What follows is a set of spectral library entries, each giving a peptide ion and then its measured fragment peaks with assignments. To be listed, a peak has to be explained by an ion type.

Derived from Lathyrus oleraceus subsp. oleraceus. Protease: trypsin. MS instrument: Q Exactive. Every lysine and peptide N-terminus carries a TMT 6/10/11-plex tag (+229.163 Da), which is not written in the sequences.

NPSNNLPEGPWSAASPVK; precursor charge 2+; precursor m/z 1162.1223
227.103 (7) "int(PE)"
230.170 (83) "tag ion"
284.125 (9) "int(PEG)"
299.135 (9) "int(PSN)"
316.218 (29) "a(1)"
344.213 (87) "b(1)"
376.276 (68) "y(1)"
413.177 (12) "int(PSNN)"
500.304 (15) "a(3)"
528.297 (16) "b(3)"
572.396 (84) "y(3)"
642.341 (35) "b(4)"
659.429 (35) "y(4)"
728.391 (17) "a(5)"
730.468 (22) "y(5)"
739.356 (14) "b(5)-NH3"
756.385 (100) "b(5)"
801.507 (22) "y(6)"
841.471 (33) "a(6)"
869.467 (34) "b(6)"
888.537 (18) "y(7)"
ID confidence: 0.99